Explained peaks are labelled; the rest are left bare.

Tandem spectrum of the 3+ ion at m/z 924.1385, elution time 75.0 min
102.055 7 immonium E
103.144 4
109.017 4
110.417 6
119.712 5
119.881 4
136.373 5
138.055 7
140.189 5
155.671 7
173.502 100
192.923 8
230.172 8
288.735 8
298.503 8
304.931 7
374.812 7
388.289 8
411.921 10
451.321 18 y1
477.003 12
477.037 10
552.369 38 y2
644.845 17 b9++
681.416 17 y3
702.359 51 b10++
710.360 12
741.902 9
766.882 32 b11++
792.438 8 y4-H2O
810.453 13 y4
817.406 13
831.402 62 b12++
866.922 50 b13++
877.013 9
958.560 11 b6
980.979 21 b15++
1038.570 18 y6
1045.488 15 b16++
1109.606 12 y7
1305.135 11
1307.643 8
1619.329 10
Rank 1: [TMTpro]-ARPETVTNDDEEALDEETK[TMTpro] [0.99]
Mods: a TMTpro tag on the N-terminus and a TMTpro tag on K19; Molecular formula: C103[13C]14H190N26[15N]4O46; Precursor mass error: +4.9 ppm; Explained intensity: 56%; Backbone bonds with an ion: 10 of 18; Protein: RNA-binding protein 25 (Rbm25, B2RY56); Peptide ends: one end was not made by the enzyme; Order not shown by the fragments: A1-V6, T7-D9, L14-D15

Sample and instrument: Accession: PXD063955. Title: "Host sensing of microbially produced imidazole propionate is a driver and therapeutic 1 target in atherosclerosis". The origin of the sample is Mus musculus. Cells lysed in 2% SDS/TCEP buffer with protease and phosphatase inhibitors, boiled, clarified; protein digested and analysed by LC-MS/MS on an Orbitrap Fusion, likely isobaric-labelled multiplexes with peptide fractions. Protein cleavage by trypsin. Measured on Orbitrap Fusion (HCD).